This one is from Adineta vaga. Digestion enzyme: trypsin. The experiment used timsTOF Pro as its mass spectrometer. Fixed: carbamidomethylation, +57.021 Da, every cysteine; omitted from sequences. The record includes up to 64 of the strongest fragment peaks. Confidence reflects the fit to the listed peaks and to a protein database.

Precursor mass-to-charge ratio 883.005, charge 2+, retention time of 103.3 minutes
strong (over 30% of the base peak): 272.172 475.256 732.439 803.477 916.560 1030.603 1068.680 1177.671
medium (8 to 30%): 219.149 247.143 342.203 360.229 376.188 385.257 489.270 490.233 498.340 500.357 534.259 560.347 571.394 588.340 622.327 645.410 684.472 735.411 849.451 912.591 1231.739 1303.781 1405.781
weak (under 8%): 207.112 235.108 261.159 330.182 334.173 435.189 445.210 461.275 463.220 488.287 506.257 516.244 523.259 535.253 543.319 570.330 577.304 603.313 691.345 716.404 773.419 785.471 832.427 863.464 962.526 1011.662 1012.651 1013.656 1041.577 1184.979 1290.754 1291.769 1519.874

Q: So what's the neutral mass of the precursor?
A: 1763.995 Da, i.e. (m/z − 1.00728) × 2.

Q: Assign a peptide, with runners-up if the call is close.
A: VFIDLFNLASFLIPR
Confidence in the match: near certain

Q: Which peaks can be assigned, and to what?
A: 207.112: int SF-CO; 219.149: a2; 235.108: int SF; 247.143: b2; 261.159: int FI; 272.172: y2; 342.203: int IDL; 360.229: b3; 376.188: int FID; 385.257: y3; 461.275: int SFLI; 475.256: b4; 488.287: int LFNL; 489.270: int FIDL; 490.233: int DLFN; 498.340: y4; 560.347: a5; 570.330: b5-H2O; 588.340: b5; 645.410: y5; 732.439: y6; 735.411: b6; 785.471: y7-H2O; 803.477: y7; 832.427: b7-NH3; 849.451: b7; 916.560: y8; 962.526: b8; 1030.603: y9; 1177.671: y10; 1290.754: y11; 1405.781: y12

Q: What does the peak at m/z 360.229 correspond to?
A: Peak m/z 360.229 -> b3: the first 3 residues (VFI), charge 1+.

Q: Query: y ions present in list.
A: y2, y3, y4, y5, y6, y7, y8, y9, y10, y11 and y12.